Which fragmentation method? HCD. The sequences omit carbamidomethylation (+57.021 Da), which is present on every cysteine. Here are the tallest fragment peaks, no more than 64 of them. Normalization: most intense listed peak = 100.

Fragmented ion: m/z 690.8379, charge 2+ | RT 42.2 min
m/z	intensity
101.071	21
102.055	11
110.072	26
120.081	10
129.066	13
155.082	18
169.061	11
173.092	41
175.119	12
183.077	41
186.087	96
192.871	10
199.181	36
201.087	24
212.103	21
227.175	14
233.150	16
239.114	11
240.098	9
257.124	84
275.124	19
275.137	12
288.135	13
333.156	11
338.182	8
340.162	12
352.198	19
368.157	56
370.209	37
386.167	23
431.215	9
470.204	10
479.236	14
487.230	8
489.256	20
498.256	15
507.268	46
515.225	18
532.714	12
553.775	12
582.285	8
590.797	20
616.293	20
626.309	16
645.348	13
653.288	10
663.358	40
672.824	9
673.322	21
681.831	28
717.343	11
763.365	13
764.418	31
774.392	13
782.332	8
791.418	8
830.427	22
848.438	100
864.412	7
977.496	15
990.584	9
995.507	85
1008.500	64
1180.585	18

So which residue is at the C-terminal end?
Residue: leucine or isoleucine (L/I).

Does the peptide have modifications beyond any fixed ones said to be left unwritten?
No, there is none to report.

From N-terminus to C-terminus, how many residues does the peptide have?
It contains 13 residues.

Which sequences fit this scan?
EAGQFGQGVHHTL
Estimated confidence: 99%

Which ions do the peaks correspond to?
[(101.07, "immonium Q"), (102.06, "a1"), (110.07, "immonium H"), (120.08, "immonium F"), (129.07, "int AG"), (173.09, "a2"), (183.08, "b2-H2O"), (186.09, "int GQ"), (201.09, "b2"), (233.15, "y2"), (239.11, "int HT"), (240.10, "b3-H2O"), (257.12, "int AGQ"), (275.12, "int HH"), (333.16, "int GQF"), (352.20, "y3-H2O"), (368.16, "b4-H2O"), (370.21, "y3"), (386.17, "b4"), (431.22, "int GVHH"), (489.26, "y4-H2O"), (498.26, "y9²⁺"), (507.27, "y4"), (515.23, "b5-H2O"), (553.78, "y10-NH3²⁺"), (582.29, "y11-NH3²⁺"), (590.80, "y11²⁺"), (645.35, "y6-H2O"), (663.36, "y6"), (681.83, "parent-H2O²⁺"), (774.39, "y7-NH3"), (791.42, "y7"), (830.43, "y8-H2O"), (848.44, "y8"), (977.50, "y9-H2O"), (995.51, "y9"), (1180.59, "y11")]

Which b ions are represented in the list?
b2 and b4.